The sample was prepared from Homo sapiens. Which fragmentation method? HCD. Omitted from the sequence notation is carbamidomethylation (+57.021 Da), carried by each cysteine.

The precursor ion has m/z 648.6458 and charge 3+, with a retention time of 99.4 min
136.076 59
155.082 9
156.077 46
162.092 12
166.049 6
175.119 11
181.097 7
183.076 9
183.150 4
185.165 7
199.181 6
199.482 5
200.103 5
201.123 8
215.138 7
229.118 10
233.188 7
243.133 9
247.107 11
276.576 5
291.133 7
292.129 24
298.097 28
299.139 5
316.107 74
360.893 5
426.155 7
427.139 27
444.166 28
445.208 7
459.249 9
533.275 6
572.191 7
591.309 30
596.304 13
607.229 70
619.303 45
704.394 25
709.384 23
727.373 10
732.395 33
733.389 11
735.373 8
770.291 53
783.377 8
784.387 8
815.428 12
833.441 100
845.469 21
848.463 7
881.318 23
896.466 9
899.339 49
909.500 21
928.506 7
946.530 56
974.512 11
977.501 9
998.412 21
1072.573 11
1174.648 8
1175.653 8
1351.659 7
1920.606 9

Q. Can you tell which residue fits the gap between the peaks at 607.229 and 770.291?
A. The spacing of 163.062 matches tyrosine (Y), whose residue mass is 163.063.

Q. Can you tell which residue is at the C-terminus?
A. H (histidine).

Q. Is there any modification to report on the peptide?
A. No modifications to list.

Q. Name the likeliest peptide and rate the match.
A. KFDSLLELVEYYQCH - 0.99

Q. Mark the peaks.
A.
833.441  b7
316.107  y2
607.229  y4
136.076  imm Y
946.530  b8
770.291  y5
899.339  y6
156.077  y1
591.309  b5
298.097  y2-H2O
444.166  y3
427.139  y3-NH3
704.394  b6
292.129  YQ internal
881.318  y6-H2O
998.412  y7
815.428  b7-H2O
229.118  VE internal
243.133  LE internal
201.123  SL internal
1175.653  b10 13C
1174.648  b10
426.155  y3-H2O
215.138  LE-CO internal
928.506  b8-H2O

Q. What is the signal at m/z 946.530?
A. The signal at m/z 946.530 is annotated b8: the first 8 residues (KFDSLLEL), charge 1+.